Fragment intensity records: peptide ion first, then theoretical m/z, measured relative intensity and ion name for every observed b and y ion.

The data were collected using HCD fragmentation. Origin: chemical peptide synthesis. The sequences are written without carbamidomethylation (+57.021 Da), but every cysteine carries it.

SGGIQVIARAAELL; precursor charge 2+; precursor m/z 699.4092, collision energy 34
132.102 15 y1
145.061 8 b2
202.082 44 b3
245.186 30 y2
315.166 37 b4
374.229 1 y3
441.761 12 b9^2
443.225 21 b5
477.280 10 b10^2
512.799 4 b11^2
542.293 19 b6
577.320 3 b12^2
627.382 1 y12^2
655.377 5 b7
672.404 18 y6
726.414 4 b8
743.441 52 y7
856.525 100 y8
882.516 8 b9
953.553 9 b10
955.594 81 y9
1024.590 17 b11
1083.652 79 y10
1153.632 60 b12
1196.736 1 y11
1253.758 1 y12
1266.716 6 b13

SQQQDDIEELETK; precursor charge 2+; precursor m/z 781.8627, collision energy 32
147.113 16 y1
216.098 100 b2
248.160 57 y2
344.156 24 b3
377.203 36 y3
490.287 40 y4
619.330 38 y5
748.372 69 y6
861.456 34 y7
976.483 29 y8
1091.510 82 y9
1219.569 50 y10
1347.627 29 y11

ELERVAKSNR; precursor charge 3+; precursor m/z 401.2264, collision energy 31
175.119 37 y1
188.601 2 y3^2
243.134 3 b2
252.648 9 y4^2
288.167 9 y5^2
289.162 10 y2
337.701 5 y6^2
376.194 100 y3
415.751 25 y7^2
457.259 3 b8^2
480.273 84 y8^2
504.289 54 y4
514.280 8 b9^2
536.815 41 y9^2
575.326 22 y5
627.346 3 b5
674.394 5 y6
698.383 4 b6